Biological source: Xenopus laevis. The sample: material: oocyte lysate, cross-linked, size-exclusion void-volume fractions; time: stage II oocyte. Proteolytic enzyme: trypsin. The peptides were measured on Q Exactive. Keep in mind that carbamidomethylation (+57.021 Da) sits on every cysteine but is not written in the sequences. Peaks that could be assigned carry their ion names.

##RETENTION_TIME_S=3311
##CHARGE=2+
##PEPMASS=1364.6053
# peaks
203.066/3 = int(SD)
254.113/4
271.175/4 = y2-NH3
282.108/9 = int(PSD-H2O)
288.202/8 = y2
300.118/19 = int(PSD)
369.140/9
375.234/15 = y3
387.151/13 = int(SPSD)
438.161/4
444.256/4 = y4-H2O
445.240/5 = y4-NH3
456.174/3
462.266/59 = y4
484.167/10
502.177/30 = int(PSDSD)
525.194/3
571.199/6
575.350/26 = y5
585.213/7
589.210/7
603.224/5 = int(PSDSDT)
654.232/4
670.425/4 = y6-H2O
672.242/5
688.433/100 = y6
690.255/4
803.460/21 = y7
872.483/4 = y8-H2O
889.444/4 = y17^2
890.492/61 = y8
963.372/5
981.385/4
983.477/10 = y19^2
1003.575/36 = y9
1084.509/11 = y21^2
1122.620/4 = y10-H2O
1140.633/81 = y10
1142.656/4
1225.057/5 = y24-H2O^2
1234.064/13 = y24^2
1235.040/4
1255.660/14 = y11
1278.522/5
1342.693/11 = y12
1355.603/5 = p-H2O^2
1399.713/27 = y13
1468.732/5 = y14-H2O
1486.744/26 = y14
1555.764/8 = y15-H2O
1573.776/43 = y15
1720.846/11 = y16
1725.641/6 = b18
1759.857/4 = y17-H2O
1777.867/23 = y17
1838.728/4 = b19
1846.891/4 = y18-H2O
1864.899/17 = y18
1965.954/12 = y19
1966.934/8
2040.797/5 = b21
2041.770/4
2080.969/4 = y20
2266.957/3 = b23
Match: SSSPSDSDTSGFSSGSDHLSDLISSLR 99%
Modifications: none; Formula: C110H174N32O49; Monoisotopic mass: 2727.2107 Da; Error: -5.4 ppm; Explained intensity: 89%; Backbone bonds with an ion: 21 of 26; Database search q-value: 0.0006; Neutral mass: 2727.196 Da